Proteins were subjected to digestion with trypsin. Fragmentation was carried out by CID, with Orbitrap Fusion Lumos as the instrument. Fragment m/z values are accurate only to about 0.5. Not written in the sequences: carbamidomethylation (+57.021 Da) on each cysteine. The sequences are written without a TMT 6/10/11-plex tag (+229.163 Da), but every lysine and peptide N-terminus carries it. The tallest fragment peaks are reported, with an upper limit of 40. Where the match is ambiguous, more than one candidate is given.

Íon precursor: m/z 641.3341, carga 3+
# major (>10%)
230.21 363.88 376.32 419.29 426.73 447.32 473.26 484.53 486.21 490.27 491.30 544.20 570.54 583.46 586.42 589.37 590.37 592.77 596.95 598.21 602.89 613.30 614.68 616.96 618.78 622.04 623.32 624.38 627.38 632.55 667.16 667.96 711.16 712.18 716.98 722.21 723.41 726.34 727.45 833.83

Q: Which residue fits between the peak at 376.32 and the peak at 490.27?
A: It works out to 113.95, which fits asparagine (N) (residue mass 114.04).

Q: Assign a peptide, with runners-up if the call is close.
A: AS[Phospho]QDPFLQHVNK, 99%

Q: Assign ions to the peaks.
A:
- 363.88: y4++
- 376.32: y1
- 473.26: y2-NH3
- 484.53: y6++
- 490.27: y2
- 491.30: y2 M+1
- 589.37: y3
- 590.37: y3 M+1
- 613.30: b4-H3PO4
- 667.16: b9++
- 711.16: b4
- 712.18: b4 M+1
- 716.98: b10++
- 726.34: y4
- 727.45: y4 M+1

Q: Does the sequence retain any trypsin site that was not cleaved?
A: There are none.